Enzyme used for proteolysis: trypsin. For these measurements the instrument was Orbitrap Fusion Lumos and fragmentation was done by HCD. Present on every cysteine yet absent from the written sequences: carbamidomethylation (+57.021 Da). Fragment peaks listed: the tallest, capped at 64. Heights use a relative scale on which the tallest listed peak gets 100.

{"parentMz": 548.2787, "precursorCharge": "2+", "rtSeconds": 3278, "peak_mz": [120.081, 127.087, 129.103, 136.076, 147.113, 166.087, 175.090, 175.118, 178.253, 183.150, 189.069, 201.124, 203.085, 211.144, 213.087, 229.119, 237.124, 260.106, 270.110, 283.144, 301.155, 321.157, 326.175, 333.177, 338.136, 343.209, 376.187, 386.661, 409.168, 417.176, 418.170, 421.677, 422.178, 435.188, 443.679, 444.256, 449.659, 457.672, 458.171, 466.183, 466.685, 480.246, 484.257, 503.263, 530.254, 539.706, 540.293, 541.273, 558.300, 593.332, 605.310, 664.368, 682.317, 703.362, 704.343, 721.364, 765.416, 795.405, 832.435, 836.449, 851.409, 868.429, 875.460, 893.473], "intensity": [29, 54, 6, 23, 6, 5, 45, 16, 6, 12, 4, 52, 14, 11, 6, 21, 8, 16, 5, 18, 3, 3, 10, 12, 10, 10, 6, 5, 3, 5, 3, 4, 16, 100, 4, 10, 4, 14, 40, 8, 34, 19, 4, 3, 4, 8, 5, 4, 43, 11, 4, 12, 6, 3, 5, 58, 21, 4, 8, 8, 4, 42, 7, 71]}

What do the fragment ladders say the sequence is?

A neutral mass of 1094.543 Da follows from the precursor at m/z 548.2787 with charge 2+.

For the y series, read from the C-terminus and start from water plus a proton (19.018):
y1 147.113: +128.095 = K
y? 333.177: +186.064 = a gap (could be W, or A + D, or E + G, in either order)
y? 480.246: +147.069 = F
y? 593.332: +113.086 = L/I
y? 664.368: +71.036 = A
y? 765.416: +101.048 = T
y? 836.449: +71.033 = A
y? 893.473: +57.024 = G
End of the y ladder to MH+: 202.08 = a gap (could be A + M, or D + S, or T + T, in either order)

b ladder as read from the N-terminus, with a proton (1.007) as the base:
b2 203.085: +202.078 = a gap (could be A + M, or D + S, or T + T, in either order)
b3 260.106: +57.021 = G

These singly charged ions give only part of the sequence: [202.078 Da]GATALF[186.064 Da]K. Mass does not tell L from I, so L stands for either.

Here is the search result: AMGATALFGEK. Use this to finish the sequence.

202.078: AM, 202.078 by calculation
186.064: GE, 186.064 by calculation
Total: 1094.543 Da calculated, 1094.543 Da from the precursor.

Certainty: confident, 99%
Marked peaks:
893.473  y(9)
175.090  a(2)
120.081  imm F
765.416  y(7)
480.246  y(4)
260.106  b(3)
203.085  b(2)
333.177  y(3)
664.368  y(6)
593.332  y(5)
836.449  y(8)
875.460  y(9)-H2O
129.103  y(1)-H2O
147.113  y(1)